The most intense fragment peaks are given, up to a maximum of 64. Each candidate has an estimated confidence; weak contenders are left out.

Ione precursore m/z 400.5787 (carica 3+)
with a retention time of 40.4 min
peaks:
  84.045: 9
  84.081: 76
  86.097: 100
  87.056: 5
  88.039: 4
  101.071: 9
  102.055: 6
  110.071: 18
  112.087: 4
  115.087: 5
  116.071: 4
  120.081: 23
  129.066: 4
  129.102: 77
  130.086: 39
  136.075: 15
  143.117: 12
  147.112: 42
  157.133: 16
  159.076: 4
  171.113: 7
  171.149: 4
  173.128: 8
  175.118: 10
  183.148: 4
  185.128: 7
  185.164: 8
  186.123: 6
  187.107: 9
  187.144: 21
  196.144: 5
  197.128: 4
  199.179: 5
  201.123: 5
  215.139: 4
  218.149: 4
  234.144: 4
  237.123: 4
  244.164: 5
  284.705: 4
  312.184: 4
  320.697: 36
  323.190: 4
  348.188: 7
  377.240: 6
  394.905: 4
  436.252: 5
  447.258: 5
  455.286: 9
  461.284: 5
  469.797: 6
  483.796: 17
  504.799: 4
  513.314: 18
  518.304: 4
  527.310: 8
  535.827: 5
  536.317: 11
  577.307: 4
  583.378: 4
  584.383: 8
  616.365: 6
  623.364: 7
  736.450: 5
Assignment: RLRVDLVGGSK
Estimated confidence: 0.99
Mods: none
Cleavages seen: 6 of 10
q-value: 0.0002
Stretches of unproven order: R1-D5
Explained peaks: L/I immonium 86.097 | y(1)-H2O 129.102 | K-NH3 immonium 84.081 | y(1) 147.112 | y(1)-NH3 130.086 | b(5)++ 320.697 | y(10)-H2O++ 513.314 | b(9)++ 483.796 | b(8)++ 455.286 | b(10)++ 527.310 | b(5)-NH3 623.364 | y(4) 348.188 | b(6)++ 377.240 | b(6)-NH3 736.450 | y(5) 447.258 | D immonium 88.039 | y(2) 234.144 | b(5)-NH3++ 312.184 | parent-NH3+++ 394.905 | R-NH3 immonium 112.087 | b(10)-H2O++ 518.304

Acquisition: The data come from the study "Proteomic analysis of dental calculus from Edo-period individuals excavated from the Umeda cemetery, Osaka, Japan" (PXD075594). Conditions of this sample: organism: Homo sapiens; material: dental calculus (archaeological). Peptides were produced with trypsin as the protease. Peptides were fragmented with HCD and the spectra were recorded on Q Exactive Plus.